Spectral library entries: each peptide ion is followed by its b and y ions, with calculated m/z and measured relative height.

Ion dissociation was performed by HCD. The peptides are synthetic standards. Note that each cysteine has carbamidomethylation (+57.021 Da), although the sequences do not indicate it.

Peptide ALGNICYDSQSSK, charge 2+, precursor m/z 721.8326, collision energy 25
147.113:30(y1) 185.128:160(b2) 234.145:40(y2) 242.150:50(b3) 321.177:90(y3)
356.193:220(b4) 449.235:30(y4) 469.277:240(b5) 487.698:30(y8 2+) 536.267:110(y5)
544.240:70(y9 2+) 601.261:30(y10 2+) 629.308:40(b6) 629.772:180(y11 2+) 651.294:160(y6)
686.314:80(y12 2+) 792.371:20(b7) 814.358:320(y7) 907.398:30(b8) 974.388:1000(y8)
1087.472:210(y9) 1122.488:20(b10) 1201.515:50(y10) 1258.537:250(y11)

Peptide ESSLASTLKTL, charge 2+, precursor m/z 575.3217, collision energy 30
132.102:270(y1) 217.082:250(b2) 233.150:560(y2) 304.114:300(b3) 361.245:610(y3)
417.198:70(b4) 423.768:30(y8 2+) 474.329:220(y4) 488.235:80(b5) 509.774:10(b10 2+)
575.376:210(y5) 662.408:990(y6) 676.315:20(b7) 733.445:1000(y7) 789.399:30(b8)
846.529:190(y8) 917.494:20(b9) 933.562:260(y9) 1018.542:70(b10) 1020.594:70(y10)

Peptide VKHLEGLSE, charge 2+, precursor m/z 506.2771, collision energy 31
148.060:610(y1) 228.171:80(b2) 235.092:1000(y2) 348.177:20(y3) 365.230:50(b3)
389.235:150(b7 2+) 405.198:30(y4) 432.751:250(b8 2+) 456.743:40(y8 2+) 478.314:110(b4)
534.241:60(y5) 607.356:130(b5) 664.378:90(b6) 777.462:400(b7) 784.384:130(y7)
864.494:160(b8) 912.479:70(y8)

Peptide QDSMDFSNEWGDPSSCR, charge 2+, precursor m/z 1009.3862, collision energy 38
175.119:40(y1) 244.093:70(b2) 331.125:70(b3) 335.150:20(y2) 422.182:30(y3)
509.214:20(y4) 606.266:1000(y5) 721.293:20(y6) 778.315:70(y7) 964.394:90(y8)
1093.437:30(y9) 1207.480:30(y10) 1294.512:50(y11) 1441.580:20(y12) 1556.607:10(y13)

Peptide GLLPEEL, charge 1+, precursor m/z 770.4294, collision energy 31
132.102:40(y1) 171.113:60(b2) 261.145:60(y2) 284.197:40(b3) 381.250:20(b4)
390.187:50(y3) 487.240:1000(y4) 600.324:90(y5) 639.335:20(b6)

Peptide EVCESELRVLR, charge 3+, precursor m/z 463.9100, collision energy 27
175.119:30(y1) 229.118:30(b2) 328.732:70(y5 2+) 387.271:10(y3) 393.253:40(y6 2+)
436.769:360(y7 2+) 501.291:480(y8 2+) 581.306:1000(y9 2+) 630.840:30(y10 2+)

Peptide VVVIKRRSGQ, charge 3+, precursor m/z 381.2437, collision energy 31
199.144:80(b2) 366.217:70(y6 2+) 422.759:200(y7 2+) 447.231:20(y4) 472.293:1000(y8 2+)
521.828:400(y9 2+)

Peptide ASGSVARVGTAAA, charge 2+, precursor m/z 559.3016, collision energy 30
159.076:510(b2) 161.092:600(y2) 232.129:90(y3) 303.130:190(b4) 402.198:130(b5)
443.741:240(b10 2+) 479.259:270(b11 2+) 629.337:180(b7) 645.368:290(y7) 716.405:1000(y8)
728.405:300(b8) 785.426:170(b9) 815.473:540(y9) 886.474:300(b10) 902.505:240(y10)
957.511:640(b11) 959.527:670(y11) 1028.548:100(b12)

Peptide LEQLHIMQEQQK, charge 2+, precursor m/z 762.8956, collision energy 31
147.113:270(y1) 243.134:390(b2) 275.171:210(y2) 371.193:950(b3) 403.230:140(y3)
484.277:160(b4) 497.263:50(b8 2+) 521.261:390(y8 2+) 532.273:240(y4) 561.784:80(b9 2+)
577.803:140(y9 2+) 621.336:730(b5) 625.814:40(b10 2+) 641.832:220(y10 2+) 660.331:230(y5)
689.843:40(b11 2+) 706.354:140(y11 2+) 734.420:610(b6) 791.372:920(y6) 865.460:300(b7)
904.456:750(y7) 993.519:230(b8) 1041.515:1000(y8) 1122.561:280(b9) 1154.599:270(y9)
1250.620:200(b10) 1282.657:80(y10) 1378.678:70(b11) 1411.700:20(y11)

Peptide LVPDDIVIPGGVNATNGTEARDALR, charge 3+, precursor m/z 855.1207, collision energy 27
213.160:30(b2) 359.240:20(y3) 540.266:200(b5) 653.350:150(b6) 801.403:30(y16 2+)
849.930:1000(y17 2+) 906.472:260(y18 2+) 956.006:210(y19 2+) 1012.548:40(y20 2+) 1070.061:40(y21 2+)
1127.575:30(y22 2+) 1176.101:130(y23 2+)

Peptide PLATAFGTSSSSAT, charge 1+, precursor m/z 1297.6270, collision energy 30
211.144:170(b2) 282.181:440(b3) 365.167:40(y4) 383.229:650(b4) 452.199:60(y5)
454.266:1000(b5) 539.231:70(y6) 601.334:430(b6) 658.356:280(b7) 697.300:140(y8)
759.404:240(b8) 844.368:280(y9) 846.436:90(b9) 1178.569:60(b13)

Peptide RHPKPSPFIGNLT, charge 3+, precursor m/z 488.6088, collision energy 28
120.066:460(y1) 233.150:80(y2) 260.161:50(b4 2+) 294.167:220(b2) 308.688:20(b5 2+)
352.204:40(b6 2+) 391.220:20(b3) 474.264:210(b8 2+) 519.315:80(b4) 530.806:180(b9 2+)
559.317:170(b10 2+) 616.338:1000(b11 2+) 664.366:60(y6) 672.880:260(b12 2+) 703.400:10(b6)

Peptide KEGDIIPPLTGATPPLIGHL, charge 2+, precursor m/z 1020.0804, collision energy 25
269.161:61(y2) 326.182:121(y3) 430.193:61(b4) 439.266:61(y4) 543.277:121(b5)
656.361:1000(b6) 692.403:151(y14 2+) 746.456:242(y7) 753.414:30(b7) 847.504:30(y8)
954.533:151(b19 2+) 963.551:91(b9) 975.562:61(y10) 1064.599:30(b10) 1076.610:30(y11)
1286.747:30(y13) 1293.705:61(b13) 1383.799:455(y14)